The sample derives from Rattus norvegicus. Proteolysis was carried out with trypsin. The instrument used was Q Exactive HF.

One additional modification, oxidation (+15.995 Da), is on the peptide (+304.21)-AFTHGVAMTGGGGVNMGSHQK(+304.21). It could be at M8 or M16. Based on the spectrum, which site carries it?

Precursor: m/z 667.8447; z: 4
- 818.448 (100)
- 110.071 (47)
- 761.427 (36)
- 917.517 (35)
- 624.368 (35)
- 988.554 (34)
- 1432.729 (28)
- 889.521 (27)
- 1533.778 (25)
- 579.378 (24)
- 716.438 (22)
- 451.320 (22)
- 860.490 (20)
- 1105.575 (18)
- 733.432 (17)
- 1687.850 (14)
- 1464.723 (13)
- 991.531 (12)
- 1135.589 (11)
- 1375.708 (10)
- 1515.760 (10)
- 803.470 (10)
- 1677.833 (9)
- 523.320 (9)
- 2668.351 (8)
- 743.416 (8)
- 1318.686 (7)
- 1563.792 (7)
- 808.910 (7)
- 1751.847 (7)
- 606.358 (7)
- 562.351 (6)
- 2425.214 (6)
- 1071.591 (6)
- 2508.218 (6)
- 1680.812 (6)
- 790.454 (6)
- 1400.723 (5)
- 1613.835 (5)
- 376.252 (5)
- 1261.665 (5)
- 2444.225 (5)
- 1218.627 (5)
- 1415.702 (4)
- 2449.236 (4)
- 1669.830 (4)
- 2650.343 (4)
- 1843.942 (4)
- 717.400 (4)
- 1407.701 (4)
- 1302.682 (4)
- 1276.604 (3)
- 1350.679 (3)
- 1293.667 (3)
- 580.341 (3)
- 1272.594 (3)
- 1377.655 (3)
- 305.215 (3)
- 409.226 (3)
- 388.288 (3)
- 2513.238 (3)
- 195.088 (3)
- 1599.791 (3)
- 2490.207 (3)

The site is M8, and the peptide is written (+304.21)-AFTHGVAM(+15.99)TGGGGVNMGSHQK(+304.21). y7 at 1105.575, y12 at 1432.729 and y13 at 1533.778 will fit M8 but will not fit M16.

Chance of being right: 0.99
Assignments: 451.320 is y1, 579.378 is y2, 716.438 is y3, 803.470 is y4, 860.490 is y5, 991.531 is y6, 1105.575 is y7, 1261.665 is y9, 1318.686 is y10, 1375.708 is y11, 1432.729 is y12, 1533.778 is y13, 1680.812 is y14, 1751.847 is y15, 376.252 is b1, 523.320 is b2, 624.368 is b3, 761.427 is b4, 818.448 is b5, 917.517 is b6, 988.554 is b7, 1135.589 is b8, 1293.667 is b10, 1350.679 is b11, 1407.701 is b12, 1464.723 is b13, 1563.792 is b14, 1677.833 is b15, 562.351 is y2-NH3, 1415.702 is y12-NH3, 1515.760 is y13-H2O, 1687.850 is y15-CH4SO, 1843.942 is y17-CH4SO, 606.358 is b3-H2O, 743.416 is b4-H2O, 1071.591 is b8-CH4SO, 1218.627 is b9-H2O, 1400.723 is b13-CH4SO, 1613.835 is b15-CH4SO, 733.432 is a4, 790.454 is a5, 889.521 is a6, 2668.351 is p, 195.088 is int(HG), 110.071 is imm. H, 305.215 is tag ion